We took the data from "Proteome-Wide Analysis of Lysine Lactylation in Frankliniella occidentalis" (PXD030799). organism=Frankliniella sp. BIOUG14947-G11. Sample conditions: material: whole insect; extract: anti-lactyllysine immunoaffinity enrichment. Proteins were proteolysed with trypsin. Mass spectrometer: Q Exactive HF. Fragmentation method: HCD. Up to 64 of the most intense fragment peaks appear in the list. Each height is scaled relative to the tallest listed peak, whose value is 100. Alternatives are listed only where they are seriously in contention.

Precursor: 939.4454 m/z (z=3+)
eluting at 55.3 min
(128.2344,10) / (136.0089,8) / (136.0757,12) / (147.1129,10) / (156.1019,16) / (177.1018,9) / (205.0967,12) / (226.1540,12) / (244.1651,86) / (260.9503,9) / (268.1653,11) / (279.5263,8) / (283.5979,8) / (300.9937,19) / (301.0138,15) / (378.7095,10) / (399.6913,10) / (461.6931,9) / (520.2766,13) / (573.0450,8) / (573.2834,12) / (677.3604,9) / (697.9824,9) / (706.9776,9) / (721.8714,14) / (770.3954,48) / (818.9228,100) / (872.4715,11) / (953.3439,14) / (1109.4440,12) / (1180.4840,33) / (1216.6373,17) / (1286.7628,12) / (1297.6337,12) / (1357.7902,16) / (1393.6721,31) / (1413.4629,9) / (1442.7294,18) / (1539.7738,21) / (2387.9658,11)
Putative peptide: GFDPGENTYQAPPPEGSSLK[Lactyl]VDVDPK - outside chance
Observed mass: 2815.314 Da
What each peak is:
  136.0757 immonium Y
  147.1129 y1
  177.1018 a2
  205.0967 b2
  226.1540 y2-H2O
  244.1651 y2
  573.2834 y5
  721.8714 y13(2+)
  770.3954 y14(2+)
  818.9228 y15(2+)
  872.4715 y7
  1109.4440 b10
  1180.4840 b11
  1216.6373 y11
  1442.7294 y13
  1539.7738 y14